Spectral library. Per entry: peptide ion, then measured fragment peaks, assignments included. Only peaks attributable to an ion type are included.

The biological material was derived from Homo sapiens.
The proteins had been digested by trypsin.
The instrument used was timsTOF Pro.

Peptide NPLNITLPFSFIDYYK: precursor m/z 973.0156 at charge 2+
307.178 36 b3-H2O
308.163 84 b3-NH3
310.175 77 y2
325.189 225 b3
422.204 168 b4-NH3
438.271 122 int PLNI
439.232 549 b4
473.239 66 y3
524.322 233 a5
535.288 163 b5-NH3
539.319 36 int PLNIT
552.317 639 b5
588.267 163 y4
635.353 265 b6-H2O
636.342 211 b6-NH3
653.363 415 b6
701.348 71 y5
707.339 77 int PFSFID
748.434 302 b7-H2O
766.445 336 b7
848.418 61 y6
867.457 64 y14²⁺
915.998 91 y15²⁺
935.451 56 y7
964.003 88 parent-H2O²⁺
964.498 227 parent-NH3²⁺
1010.571 35 b9
1082.521 54 y8
1179.569 999 y9
1292.651 172 y10
1293.656 199 y10 iso1
1393.701 358 y11
1506.777 136 y12
1620.822 98 y13
Estimated probability: 0.99